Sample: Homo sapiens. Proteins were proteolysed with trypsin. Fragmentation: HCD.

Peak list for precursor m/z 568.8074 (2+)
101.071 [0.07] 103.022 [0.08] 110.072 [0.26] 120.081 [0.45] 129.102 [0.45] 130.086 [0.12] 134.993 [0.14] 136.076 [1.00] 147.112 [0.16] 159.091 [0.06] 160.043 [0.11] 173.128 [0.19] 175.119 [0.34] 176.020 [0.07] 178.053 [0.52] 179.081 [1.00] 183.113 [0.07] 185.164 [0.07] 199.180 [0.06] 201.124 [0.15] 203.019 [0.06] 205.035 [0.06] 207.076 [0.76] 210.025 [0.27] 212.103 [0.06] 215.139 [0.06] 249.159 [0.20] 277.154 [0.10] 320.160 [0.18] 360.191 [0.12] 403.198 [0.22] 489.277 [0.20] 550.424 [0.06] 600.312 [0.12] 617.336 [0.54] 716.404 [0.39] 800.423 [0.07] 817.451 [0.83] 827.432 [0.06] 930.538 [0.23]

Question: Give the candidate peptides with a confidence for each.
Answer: [Carbamyl]-YLTVQNTVR - 0.99

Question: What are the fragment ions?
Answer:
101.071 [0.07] [imm(Q)] 103.022 [0.08] [?] 110.072 [0.26] [?] 120.081 [0.45] [?] 129.102 [0.45] [?] 130.086 [0.12] [?] 134.993 [0.14] [?] 136.076 [1.00] [imm(Y)] 147.112 [0.16] [?] 159.091 [0.06] [?] 160.043 [0.11] [?] 173.128 [0.19] [internal-TV-28] 175.119 [0.34] [y1] 176.020 [0.07] [?] 178.053 [0.52] [?] 179.081 [1.00] [a1] 183.113 [0.07] [internal-TV-18] 185.164 [0.07] [?] 199.180 [0.06] [?] 201.124 [0.15] [internal-TV] 203.019 [0.06] [?] 205.035 [0.06] [?] 207.076 [0.76] [b1] 210.025 [0.27] [?] 212.103 [0.06] [?] 215.139 [0.06] [internal-LT] 249.159 [0.20] [?] 277.154 [0.10] [?] 320.160 [0.18] [b2] 360.191 [0.12] [?] 403.198 [0.22] [b3-18] 489.277 [0.20] [y4] 550.424 [0.06] [?] 600.312 [0.12] [y5-17] 617.336 [0.54] [y5] 716.404 [0.39] [y6] 800.423 [0.07] [y7-17] 817.451 [0.83] [y7] 827.432 [0.06] [?] 930.538 [0.23] [y8]

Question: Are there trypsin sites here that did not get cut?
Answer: Missed sites: 0.